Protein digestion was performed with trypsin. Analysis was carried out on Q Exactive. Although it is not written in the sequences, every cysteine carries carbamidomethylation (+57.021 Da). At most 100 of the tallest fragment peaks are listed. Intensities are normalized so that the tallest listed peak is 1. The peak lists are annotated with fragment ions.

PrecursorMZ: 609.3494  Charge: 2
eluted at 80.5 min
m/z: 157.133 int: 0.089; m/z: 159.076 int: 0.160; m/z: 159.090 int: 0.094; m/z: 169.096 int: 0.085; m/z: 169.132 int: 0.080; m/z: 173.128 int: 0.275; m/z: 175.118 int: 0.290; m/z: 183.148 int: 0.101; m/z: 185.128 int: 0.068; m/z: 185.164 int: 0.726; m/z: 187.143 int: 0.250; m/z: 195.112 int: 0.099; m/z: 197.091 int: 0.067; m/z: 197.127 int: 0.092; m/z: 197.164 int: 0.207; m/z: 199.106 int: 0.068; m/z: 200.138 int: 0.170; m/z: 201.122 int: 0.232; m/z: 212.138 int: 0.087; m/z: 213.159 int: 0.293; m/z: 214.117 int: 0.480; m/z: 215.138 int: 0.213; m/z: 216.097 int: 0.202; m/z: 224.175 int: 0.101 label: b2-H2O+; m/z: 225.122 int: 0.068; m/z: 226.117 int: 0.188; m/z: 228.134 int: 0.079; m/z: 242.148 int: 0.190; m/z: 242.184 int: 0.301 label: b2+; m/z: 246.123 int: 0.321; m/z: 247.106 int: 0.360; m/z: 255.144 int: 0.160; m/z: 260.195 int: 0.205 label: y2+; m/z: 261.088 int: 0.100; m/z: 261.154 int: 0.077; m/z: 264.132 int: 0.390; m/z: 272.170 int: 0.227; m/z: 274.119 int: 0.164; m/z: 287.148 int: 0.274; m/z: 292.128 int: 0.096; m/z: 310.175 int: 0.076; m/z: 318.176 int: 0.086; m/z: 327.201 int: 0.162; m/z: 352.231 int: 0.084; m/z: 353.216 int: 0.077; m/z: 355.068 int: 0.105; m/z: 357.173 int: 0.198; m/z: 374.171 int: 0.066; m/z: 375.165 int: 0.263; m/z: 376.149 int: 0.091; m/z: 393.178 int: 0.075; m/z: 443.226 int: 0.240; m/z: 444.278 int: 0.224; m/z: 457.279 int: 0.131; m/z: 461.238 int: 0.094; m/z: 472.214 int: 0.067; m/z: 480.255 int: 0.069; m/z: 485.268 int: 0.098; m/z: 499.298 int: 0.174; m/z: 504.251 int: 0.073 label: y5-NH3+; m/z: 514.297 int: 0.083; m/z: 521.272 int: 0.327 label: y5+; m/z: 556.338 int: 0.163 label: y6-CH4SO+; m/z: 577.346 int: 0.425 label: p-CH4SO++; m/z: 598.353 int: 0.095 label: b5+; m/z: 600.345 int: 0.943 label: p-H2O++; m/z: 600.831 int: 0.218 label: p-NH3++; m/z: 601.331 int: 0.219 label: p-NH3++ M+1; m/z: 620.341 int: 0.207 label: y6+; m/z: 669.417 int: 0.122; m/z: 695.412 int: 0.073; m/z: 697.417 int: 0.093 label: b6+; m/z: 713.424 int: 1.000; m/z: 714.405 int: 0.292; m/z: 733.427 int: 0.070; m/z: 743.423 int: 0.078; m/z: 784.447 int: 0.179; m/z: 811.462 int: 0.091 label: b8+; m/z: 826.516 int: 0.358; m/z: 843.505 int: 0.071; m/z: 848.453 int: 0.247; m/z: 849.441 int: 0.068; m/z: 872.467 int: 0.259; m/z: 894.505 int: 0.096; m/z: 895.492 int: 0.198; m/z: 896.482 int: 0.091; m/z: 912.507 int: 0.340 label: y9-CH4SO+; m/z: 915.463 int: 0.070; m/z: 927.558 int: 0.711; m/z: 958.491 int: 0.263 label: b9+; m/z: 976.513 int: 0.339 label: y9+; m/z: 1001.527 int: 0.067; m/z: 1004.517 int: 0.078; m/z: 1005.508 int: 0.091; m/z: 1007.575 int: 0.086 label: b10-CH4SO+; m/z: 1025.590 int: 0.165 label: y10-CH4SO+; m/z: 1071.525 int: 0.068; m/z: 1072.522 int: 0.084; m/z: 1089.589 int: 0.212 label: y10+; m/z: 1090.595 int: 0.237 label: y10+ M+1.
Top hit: KLDLQVGGM(+15.99)LK
Certainty: 95%
Close rivals: none in contention
PTMs: oxidation on M9
Molecular formula: C53H96N14O16S
Calculated monoisotopic mass: 1216.6849 Da
Matched intensity: 27%
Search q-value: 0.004
Observed mass: 1216.684 Da
Residues the ladder does not order: D3-Q5, L10-K11